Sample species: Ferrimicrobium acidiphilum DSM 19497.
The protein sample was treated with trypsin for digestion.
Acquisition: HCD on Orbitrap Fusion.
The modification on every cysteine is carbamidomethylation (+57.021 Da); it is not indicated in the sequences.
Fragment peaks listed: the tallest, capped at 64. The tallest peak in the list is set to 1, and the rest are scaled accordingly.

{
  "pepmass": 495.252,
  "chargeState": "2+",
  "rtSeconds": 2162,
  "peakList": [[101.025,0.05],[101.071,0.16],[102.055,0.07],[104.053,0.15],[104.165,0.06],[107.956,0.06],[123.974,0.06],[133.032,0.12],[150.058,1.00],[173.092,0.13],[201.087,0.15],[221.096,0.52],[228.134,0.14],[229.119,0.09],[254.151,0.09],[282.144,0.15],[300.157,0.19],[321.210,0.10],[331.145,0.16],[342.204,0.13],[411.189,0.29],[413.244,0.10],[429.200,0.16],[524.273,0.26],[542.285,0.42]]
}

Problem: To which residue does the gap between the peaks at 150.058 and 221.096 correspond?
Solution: The spacing comes out at 71.038. That corresponds to alanine (A), residue mass 71.037.

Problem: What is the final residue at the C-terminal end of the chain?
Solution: Residue: methionine (M).

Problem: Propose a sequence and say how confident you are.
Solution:
1. EAVELVQAM	0.99

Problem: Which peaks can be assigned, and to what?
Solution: {"y1": 150.058, "y2": 221.096, "b5": 542.285, "b4-H2O": 411.189, "b5-H2O": 524.273, "b3": 300.157, "b4": 429.200, "Imm-Q": 101.071, "y3-H2O": 331.145, "Imm-M": 104.053, "b2": 201.087, "b3-H2O": 282.144, "internal-VQ": 228.134, "internal-VEL": 342.204, "a2": 173.092, "internal-AVEL": 413.244, "internal-VE": 229.119, "a1": 102.055}

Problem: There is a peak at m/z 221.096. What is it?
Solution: That's y2 at m/z 221.096, in other words the last 2 residues (AM), charge 1+.

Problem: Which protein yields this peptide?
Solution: Large ribosomal subunit protein uL1 (rplA, A0A0D8FYQ8), residues 23 to 31.